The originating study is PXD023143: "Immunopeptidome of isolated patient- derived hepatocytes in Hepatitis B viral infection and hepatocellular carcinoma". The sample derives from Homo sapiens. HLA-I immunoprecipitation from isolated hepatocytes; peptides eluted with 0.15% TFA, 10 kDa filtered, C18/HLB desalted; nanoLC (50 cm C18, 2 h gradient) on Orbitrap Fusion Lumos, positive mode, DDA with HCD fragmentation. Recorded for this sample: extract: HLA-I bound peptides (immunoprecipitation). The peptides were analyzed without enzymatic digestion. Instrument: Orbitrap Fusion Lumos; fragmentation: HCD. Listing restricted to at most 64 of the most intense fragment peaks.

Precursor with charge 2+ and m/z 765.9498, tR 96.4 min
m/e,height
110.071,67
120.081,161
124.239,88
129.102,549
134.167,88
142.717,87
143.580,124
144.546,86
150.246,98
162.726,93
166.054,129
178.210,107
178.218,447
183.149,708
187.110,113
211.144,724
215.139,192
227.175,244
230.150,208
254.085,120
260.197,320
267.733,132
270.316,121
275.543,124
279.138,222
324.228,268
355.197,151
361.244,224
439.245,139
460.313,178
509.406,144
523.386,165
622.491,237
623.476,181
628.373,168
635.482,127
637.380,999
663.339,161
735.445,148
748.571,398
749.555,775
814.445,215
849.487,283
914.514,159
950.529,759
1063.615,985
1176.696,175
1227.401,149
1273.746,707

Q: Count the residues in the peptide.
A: It contains 14 residues.

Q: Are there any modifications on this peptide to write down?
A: No, none to report.

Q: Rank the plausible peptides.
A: SGIPLLTNFQVTKL - 99%

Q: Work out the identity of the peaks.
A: {"F immonium": 120.08, "internal IP-CO": 183.15, "internal IP": 211.14, "internal LT": 215.14, "internal LL": 227.18, "a3": 230.15, "y2": 260.20, "internal IPL": 324.23, "b4": 355.20, "y3": 361.24, "y4": 460.31, "y11-H2O²⁺": 628.37, "y11²⁺": 637.38, "y6": 735.45, "y7": 849.49, "y8": 950.53, "y9": 1063.62, "y10": 1176.70, "y11": 1273.75}

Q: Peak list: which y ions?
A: y2, y3, y4, y6, y7, y8, y9, y10 and y11.